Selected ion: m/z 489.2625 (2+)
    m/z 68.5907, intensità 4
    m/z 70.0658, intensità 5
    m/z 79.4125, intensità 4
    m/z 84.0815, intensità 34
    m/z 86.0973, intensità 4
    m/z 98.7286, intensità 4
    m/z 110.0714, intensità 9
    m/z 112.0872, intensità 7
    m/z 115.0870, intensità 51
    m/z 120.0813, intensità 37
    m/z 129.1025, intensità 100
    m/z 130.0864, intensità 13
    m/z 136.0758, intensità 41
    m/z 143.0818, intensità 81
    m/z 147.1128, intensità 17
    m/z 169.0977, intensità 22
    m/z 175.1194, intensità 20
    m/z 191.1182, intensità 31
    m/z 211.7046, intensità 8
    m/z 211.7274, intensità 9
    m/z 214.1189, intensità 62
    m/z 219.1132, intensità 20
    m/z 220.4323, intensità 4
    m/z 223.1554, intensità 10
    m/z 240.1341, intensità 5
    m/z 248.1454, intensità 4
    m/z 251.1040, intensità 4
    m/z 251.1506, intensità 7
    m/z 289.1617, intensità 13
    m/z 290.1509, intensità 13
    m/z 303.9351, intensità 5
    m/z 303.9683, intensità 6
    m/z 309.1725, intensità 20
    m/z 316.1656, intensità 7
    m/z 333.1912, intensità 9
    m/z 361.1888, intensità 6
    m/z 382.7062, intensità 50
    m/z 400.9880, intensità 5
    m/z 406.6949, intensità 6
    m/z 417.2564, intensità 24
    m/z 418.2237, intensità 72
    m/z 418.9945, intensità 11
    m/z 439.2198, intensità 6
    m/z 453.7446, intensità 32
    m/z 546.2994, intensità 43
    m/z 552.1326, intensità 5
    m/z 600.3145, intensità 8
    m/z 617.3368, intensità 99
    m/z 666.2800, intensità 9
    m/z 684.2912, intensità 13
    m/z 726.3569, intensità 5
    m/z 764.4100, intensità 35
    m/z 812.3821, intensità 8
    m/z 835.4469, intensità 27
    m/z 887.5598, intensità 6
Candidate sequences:
- AAAFAEKNR (prob. 0.99)
Modifications: none
Molecular formula: C42H68N14O13
Precursor error: +1.4 ppm
Backbone bonds with an ion: 8 of 8
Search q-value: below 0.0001
Residues the ladder does not order: none
Annotated peaks: imm. K-NH3 at 84.0815, imm. R-NH3 at 112.0872, a2 at 115.0870, imm. F at 120.0813, b2 at 143.0818, y1 at 175.1194, internal AF-CO at 191.1182, b3 at 214.1189, internal AF at 219.1132, y2 at 289.1617, internal AAF at 290.1509, y5^2+ at 309.1725, a4 at 333.1912, b4 at 361.1888, y6^2+ at 382.7062, y3 at 417.2564, y7^2+ at 418.2237, y8^2+ at 453.7446, y4 at 546.2994, y5-NH3 at 600.3145, y5 at 617.3368, y6 at 764.4100, y7 at 835.4469

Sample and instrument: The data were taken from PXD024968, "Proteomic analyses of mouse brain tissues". Sample from Mus musculus. The enzyme used for digestion was trypsin. Fragment spectra were generated by HCD and measured on Q Exactive HF.